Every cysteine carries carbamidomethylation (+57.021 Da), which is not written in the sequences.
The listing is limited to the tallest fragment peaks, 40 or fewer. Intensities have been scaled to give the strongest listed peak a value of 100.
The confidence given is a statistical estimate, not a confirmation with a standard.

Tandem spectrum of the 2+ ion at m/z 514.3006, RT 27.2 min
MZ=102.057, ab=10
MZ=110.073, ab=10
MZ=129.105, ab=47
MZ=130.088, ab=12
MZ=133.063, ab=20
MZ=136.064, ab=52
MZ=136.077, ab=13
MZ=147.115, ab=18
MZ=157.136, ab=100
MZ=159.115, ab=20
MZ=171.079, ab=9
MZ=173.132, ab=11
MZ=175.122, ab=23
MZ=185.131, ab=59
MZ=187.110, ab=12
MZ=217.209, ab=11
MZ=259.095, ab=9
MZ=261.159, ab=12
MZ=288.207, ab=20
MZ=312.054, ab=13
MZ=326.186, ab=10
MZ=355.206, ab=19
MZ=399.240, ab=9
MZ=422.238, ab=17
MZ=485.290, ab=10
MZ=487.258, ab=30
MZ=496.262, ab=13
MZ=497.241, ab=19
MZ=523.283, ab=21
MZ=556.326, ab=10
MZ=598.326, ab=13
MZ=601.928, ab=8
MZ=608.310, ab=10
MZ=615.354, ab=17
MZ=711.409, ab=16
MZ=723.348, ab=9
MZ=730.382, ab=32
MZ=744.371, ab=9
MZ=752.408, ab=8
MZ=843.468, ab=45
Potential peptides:
* ALLDKPEKN | 99%
PTMs: none | Monoisotopic mass: 1026.5710 Da | Precursor mass error: +15.3 ppm | Matched intensity: 44% | Bonds covered: 6 of 8 | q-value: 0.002
Peak assignments: 133.063 is y1, 261.159 is y2, 487.258 is y4, 615.354 is y5, 730.382 is y6, 843.468 is y7, 422.238 is y7++, 185.131 is b2, 598.326 is y5-NH3, 157.136 is a2, 102.057 is immonium E

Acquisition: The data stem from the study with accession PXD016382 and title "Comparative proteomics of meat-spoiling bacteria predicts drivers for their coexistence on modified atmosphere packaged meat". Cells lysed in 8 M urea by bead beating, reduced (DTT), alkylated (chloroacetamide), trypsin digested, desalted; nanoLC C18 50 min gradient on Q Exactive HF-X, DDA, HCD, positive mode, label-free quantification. Sample conditions: material: bacterial cells; medium: meat simulation medium; time: exponential growth phase. Protease for the digest: trypsin. MS2 spectra: HCD, acquired on Q Exactive HF-X.